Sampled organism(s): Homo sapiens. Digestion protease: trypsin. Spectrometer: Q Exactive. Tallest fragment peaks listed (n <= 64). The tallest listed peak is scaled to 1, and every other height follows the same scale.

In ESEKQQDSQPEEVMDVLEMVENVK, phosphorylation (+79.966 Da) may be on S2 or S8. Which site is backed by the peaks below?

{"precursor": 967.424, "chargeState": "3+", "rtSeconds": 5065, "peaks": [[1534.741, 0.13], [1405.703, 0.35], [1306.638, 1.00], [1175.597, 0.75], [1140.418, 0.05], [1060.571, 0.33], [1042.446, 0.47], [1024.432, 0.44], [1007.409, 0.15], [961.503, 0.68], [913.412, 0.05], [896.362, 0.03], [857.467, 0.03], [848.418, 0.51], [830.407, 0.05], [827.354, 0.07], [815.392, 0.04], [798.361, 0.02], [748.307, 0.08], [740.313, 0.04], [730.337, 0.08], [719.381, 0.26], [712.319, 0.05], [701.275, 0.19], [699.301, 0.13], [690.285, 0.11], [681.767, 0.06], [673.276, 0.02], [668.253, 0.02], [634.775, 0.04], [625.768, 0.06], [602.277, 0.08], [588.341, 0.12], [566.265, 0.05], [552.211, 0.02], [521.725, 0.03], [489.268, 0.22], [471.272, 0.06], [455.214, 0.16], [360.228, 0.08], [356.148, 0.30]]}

With the modification at S8, the peptide reads ESEKQQDS[Phospho]QPEEVMDVLEMVENVK. Checked against b5 at 602.277 and b6 at 730.337: S8 fits, no fit for S2.

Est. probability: 98%
Peaks accounted for: 1306.638 y11 | 1175.597 y10 | 961.503 y8 | 848.418 y7 | 1042.446 b9-H3PO4 | 1405.703 y12 | 1060.571 y9 | 356.148 internal-PEE | 719.381 y6 | 489.268 y4 | 455.214 internal-PEEV | 699.301 b12-H3PO4 2+ | 1534.741 y13 | 588.341 y5 | 360.228 y3 | 602.277 b5 | 730.337 b6 | 827.354 b7-H2O | 1140.418 b9 | 830.407 y7-H2O | 712.319 b6-H2O | 634.775 b11-H3PO4 2+ | 521.725 b9-H3PO4 2+